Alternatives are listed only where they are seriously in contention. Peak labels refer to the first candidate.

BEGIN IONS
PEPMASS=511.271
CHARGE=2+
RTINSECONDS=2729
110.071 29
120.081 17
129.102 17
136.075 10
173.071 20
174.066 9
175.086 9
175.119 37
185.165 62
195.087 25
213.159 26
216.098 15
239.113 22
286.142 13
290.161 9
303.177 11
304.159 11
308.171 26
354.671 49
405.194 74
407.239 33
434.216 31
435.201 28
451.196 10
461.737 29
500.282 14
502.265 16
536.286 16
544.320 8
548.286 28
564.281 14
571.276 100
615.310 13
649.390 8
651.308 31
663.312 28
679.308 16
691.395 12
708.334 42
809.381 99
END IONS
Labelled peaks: y4+ 571.276; y6+ 809.381; y6++ 405.194; a2+ 185.165; y5++ 354.671; y5+ 708.334; y1+ 175.119; y3+ 434.216; immonium H 110.071; y7++ 461.737; b2+ 213.159; int TH 239.113; prec-H2O++ 502.265; y4++ 286.142; y2+ 303.177
Ranked matches:
1. VITHHMQR	confident
Formula: C43H72N16O11S
Monoisotopic mass: 1020.5287 Da
Explained intensity: 60%
Protein: Actin-related protein 3 (ACTR3, P61158)
Measured neutral mass: 1020.527 Da

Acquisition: The sample was obtained from Homo sapiens. These are HCD spectra.